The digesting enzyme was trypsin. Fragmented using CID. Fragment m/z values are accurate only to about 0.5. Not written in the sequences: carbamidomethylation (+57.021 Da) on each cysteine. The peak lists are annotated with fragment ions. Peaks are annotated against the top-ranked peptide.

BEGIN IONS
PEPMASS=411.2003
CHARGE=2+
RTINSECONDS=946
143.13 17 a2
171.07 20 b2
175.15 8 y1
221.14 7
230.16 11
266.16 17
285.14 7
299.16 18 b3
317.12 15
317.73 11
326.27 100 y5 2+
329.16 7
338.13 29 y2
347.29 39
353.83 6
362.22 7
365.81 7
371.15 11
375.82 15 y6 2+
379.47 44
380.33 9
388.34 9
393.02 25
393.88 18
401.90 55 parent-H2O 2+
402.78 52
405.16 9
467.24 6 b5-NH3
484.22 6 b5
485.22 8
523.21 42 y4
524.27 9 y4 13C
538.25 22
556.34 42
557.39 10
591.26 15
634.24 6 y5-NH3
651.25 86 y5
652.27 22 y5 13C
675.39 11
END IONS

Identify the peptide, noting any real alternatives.
AVQNAM(diox)R
Estimated confidence: 90%
Not ruled out: none

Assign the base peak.
m/z 326.27 represents y5 2+, namely the last 5 residues (QNAMR), charge 2+.

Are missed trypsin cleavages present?
No missed sites.

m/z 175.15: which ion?
m/z 175.15 is due to y1, that is, the last residue (R), charge 1+.

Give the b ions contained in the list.
b2, b3 and b5.